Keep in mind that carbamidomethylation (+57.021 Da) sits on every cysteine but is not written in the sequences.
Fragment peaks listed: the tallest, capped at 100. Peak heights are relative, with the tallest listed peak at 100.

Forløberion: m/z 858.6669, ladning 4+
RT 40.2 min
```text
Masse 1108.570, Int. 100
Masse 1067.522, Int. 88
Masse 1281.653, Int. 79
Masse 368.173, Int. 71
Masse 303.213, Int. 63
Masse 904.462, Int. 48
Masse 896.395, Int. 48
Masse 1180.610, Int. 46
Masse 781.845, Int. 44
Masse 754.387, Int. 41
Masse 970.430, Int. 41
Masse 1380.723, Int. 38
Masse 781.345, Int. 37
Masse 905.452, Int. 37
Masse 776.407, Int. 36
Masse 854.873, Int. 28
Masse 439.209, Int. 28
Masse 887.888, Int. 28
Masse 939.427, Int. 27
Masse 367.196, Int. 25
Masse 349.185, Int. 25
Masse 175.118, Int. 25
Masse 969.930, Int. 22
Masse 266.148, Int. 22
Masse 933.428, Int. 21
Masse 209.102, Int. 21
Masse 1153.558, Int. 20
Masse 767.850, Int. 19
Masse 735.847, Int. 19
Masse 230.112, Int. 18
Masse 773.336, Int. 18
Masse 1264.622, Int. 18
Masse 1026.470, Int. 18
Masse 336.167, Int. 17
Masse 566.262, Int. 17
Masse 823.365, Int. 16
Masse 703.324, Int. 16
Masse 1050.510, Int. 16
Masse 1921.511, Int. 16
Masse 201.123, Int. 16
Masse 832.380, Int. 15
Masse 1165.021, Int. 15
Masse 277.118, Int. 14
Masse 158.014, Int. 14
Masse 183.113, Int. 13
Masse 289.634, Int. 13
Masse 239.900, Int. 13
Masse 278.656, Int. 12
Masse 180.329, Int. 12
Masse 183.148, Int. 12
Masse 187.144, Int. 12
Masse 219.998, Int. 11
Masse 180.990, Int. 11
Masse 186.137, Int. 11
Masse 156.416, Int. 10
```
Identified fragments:
303.213  y2 +RK
776.407  y6
904.462  y7 +Q
1067.522  y8 +Y
1180.610  y9 +L
1281.653  y10 +T
1380.723  y11 +V
368.173  b3 +MVH
439.209  b4 +A
933.428  b9
781.345  b16^2
896.395  b18^2 +TE
969.930  b19^2 +F
1026.470  b20^2 +L
1050.510  y8-NH3
823.365  b17-NH3^2
887.888  b18-NH3^2
183.113  int SL-H2O
201.123  int SL
209.102  int HA
277.118  int EF
781.845  b16^2+i
970.430  b19^2+i
Candidate sequences:
- MVHAVNSGHPGGSLGCTEFLVTLYQNIMDRK (highly likely, 90%)
Calculated monoisotopic mass: 3430.6584 Da
Error: -5.8 ppm
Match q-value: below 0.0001
Protein's organism: Flavobacterium johnsoniae

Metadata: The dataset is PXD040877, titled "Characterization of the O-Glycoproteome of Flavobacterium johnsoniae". Derived from Flavobacterium johnsoniae UW101. Protein digestion was performed with trypsin. Spectrometer: Orbitrap Fusion Lumos.